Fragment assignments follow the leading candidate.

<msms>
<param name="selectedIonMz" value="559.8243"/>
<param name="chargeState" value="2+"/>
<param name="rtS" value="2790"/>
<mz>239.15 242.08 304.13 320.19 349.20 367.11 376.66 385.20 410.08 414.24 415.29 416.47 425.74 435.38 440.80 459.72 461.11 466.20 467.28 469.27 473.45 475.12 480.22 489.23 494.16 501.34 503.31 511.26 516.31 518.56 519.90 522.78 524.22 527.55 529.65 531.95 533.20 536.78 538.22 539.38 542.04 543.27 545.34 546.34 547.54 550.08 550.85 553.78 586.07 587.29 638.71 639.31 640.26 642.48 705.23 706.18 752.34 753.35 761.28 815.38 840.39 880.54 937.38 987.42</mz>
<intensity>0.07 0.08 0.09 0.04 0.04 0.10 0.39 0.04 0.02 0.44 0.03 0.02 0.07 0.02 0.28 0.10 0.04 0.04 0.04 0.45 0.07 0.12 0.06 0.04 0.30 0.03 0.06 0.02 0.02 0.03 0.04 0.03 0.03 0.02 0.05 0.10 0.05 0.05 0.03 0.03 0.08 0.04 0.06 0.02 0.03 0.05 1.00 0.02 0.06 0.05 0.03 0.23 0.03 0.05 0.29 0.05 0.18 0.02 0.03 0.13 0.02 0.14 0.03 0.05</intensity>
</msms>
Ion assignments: 239.15 -> y2 +GY | 367.11 -> y3 +Q | 480.22 -> y4 +L | 705.23 -> y6 +PQ | 414.24 -> b2 +(tmt)-AI | 511.26 -> b3 +P | 639.31 -> b4 +Q | 752.34 -> b5 +L | 880.54 -> b6 +Q | 349.20 -> y3-H2O | 550.85 -> prec-H2O^2 | 415.29 -> b2+i | 640.26 -> b4+i | 706.18 -> y6+i | 753.35 -> b5+i
Candidate: (tmt)-AIPQLQGY 99%
Mods: a TMT 6/10/11-plex tag on the N-terminus
Monoisotopic mass: 1117.6334 Da
Precursor error: +0.5 ppm
Matched intensity: 43%
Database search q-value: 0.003
Protein: Large ribosomal subunit protein eL6 (RPL6, Q02878)
Protein positions: 263-270
Taxon: Homo sapiens
Observed mass: 1117.634 Da
Cleavage: one end was not made by the enzyme
Residues whose order the peaks leave open: A1-I2, G7-Y8

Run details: The analysed material came from Homo sapiens. Experimental condition: material: cells (streptavidin-enriched proximity-labeled proteins); genotype: doxycycline-inducible AT1R-APEX overexpression; extract: biotin-streptavidin enrichment; method: TMT multiplexed labeling, Orbitrap. Cleavage enzyme: trypsin. Method used for fragmentation: CID. Fragments were measured at unit resolution, so match them within 0.5 m/z.